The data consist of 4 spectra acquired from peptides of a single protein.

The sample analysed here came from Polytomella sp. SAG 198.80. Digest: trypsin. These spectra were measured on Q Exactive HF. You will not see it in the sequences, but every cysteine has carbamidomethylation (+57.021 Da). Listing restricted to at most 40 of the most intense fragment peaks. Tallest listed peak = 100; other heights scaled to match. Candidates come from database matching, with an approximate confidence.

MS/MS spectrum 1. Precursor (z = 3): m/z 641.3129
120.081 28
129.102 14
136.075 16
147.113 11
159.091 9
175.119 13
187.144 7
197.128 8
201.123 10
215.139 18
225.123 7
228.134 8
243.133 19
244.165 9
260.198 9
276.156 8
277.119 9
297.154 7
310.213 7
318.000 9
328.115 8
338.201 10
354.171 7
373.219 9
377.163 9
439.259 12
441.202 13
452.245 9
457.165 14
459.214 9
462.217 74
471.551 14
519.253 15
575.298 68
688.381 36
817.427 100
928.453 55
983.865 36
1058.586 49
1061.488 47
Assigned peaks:
* 120.081 = imm F
* 129.102 = y1-H2O+
* 147.113 = y1+
* 215.139 = a2+
* 225.123 = b2-H2O+
* 243.133 = b2+
* 276.156 = y2+
* 277.119 = int. EF
* 354.171 = b3-H2O+
* 441.202 = b4-H2O+
* 459.214 = b4+
* 462.217 = y4+
* 575.298 = y5+
* 688.381 = y6+
* 817.427 = y7+
* 928.453 = y8-NH3+
* 1058.586 = y9+
Sequence: LEESEFELQELLGEEK (confidence 0.99)

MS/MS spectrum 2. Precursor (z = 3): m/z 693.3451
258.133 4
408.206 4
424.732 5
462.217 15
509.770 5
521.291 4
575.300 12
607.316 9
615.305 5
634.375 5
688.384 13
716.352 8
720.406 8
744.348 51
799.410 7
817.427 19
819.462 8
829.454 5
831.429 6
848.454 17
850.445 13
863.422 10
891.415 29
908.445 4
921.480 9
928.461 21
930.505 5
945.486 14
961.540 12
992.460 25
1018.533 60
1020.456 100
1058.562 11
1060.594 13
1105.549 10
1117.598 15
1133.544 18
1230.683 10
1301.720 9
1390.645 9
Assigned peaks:
* 462.217 = y4+
* 575.300 = y5+
* 615.305 = b5+
* 688.384 = y6+
* 716.352 = a6+
* 744.348 = b6+
* 799.410 = y7-H2O+
* 817.427 = y7+
* 863.422 = a7+
* 891.415 = b7+
* 928.461 = y8-NH3+
* 945.486 = y8+
* 992.460 = a8+
* 1020.456 = b8+
* 1058.562 = y9+
* 1105.549 = a9+
* 1133.544 = b9+
* 1390.645 = b11+
Sequence: RLEESEFELQELLGEEK (confidence 0.99)
Looks chimeric with: LQDIGLHAIVPASELLSSSK (3+, m/z 693.38): y4+ 408.206, y5+ 521.291, y6+ 634.375, b8+ 848.454, y8+ 850.445, y9+ 921.480, b9+ 961.540, y10+ 1018.533, y11+ 1117.598, y12+ 1230.683, y13+ 1301.720

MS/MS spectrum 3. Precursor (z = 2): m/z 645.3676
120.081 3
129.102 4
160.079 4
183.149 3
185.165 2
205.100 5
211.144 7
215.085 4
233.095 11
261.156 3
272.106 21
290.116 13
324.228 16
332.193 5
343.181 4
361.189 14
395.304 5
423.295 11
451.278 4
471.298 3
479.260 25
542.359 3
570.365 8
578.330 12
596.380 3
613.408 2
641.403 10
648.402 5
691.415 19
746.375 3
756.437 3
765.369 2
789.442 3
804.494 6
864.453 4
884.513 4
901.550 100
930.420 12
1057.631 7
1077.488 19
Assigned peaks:
* 120.081 = imm F
* 129.102 = y1-H2O+
* 183.149 = int. PL-CO
* 205.100 = a2+
* 211.144 = int. PL
* 215.085 = b2-H2O+
* 233.095 = b2+
* 261.156 = y2+
* 272.106 = b3-H2O+
* 290.116 = b3+
* 324.228 = int. PLL
* 332.193 = y3+
* 423.295 = int. VPLL
* 451.278 = y8++
* 479.260 = y4+
* 570.365 = int. PLLVF
* 578.330 = y5+
* 641.403 = int. PLLVFA
* 691.415 = y6+
* 804.494 = y7+
* 901.550 = y8+
* 1057.631 = y10+
Sequence: MTGVPLLVFANK (confidence 0.99)

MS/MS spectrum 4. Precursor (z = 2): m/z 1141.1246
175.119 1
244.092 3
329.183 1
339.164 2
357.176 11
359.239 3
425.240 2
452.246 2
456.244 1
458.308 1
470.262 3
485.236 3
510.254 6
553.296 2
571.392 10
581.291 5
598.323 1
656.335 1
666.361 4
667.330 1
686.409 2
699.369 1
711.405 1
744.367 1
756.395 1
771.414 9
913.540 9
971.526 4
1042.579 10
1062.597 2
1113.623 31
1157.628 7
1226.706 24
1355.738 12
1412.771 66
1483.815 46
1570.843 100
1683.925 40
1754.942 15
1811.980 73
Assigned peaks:
* 175.119 = y1+
* 244.092 = b2+
* 329.183 = a3+
* 339.164 = b3-H2O+
* 357.176 = b3+
* 359.239 = y3+
* 452.246 = b4-H2O+
* 456.244 = int. NLDL
* 458.308 = y4+
* 470.262 = b4+
* 510.254 = b5-NH3+
* 571.392 = y5+
* 581.291 = b6-NH3+
* 598.323 = b6+
* 686.409 = y6+
* 711.405 = b7+
* 913.540 = y8+
* 1042.579 = y9+
* 1113.623 = y10+
* 1226.706 = y11+
* 1355.738 = y12+
* 1412.771 = y13+
* 1483.815 = y14+
* 1570.843 = y15+
* 1683.925 = y16+
* 1754.942 = y17+
* 1811.980 = y18+
Sequence: QDLIGALSAGEIAENLDLVAIR (confidence 0.99)

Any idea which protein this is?
ADP-ribosylation factor-like protein 3 (PPAR00522_LOCUS6771, A0A7S0YB38, Polytomella parva).

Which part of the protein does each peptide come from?
RLEESEFELQELLGEEK (98-114), LEESEFELQELLGEEK (99-114), MTGVPLLVFANK (115-126), QDLIGALSAGEIAENLDLVAIR (127-148).

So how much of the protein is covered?
In residues: 51 of 177, or 29%.